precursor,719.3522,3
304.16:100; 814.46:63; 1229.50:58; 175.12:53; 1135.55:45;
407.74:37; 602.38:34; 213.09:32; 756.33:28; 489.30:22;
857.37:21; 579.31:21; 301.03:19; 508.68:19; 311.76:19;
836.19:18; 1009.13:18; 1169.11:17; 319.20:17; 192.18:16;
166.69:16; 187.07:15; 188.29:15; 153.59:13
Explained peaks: 319.20 y3 +TAK | 489.30 y5 +GL | 602.38 y6 +I | 814.46 y8 +PD | 407.74 y8++ | 756.33 b6 | 857.37 b7 +T | 1229.50 b11
Possible sequences: {"GRYSYETGEADLPDIGLTAK": 0.90}
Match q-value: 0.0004
From protein: Glutamine--fructose-6-phosphate aminotransferase [isomerizing] (glmS, A0A0K2GGT3)
Position in protein: 269-288
Residues the ladder does not order: G1-E6, G8-D11, P13-D14, G16-L17, T18-K20

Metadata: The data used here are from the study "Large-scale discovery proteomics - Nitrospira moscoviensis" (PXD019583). Sample: Nitrospira moscoviensis. Sample conditions: run type: fraction series; strain: M-1; genome: NZ_CP011801.1; material: cells; medium: NOB mineral salts medium with nitrite; setting: membrane bioreactor, steady state; extract: soluble protein fraction, high pH reversed-phase fractionated; fraction: high pH fraction 3. The enzyme used for digestion was trypsin. For these measurements the instrument was Q Exactive.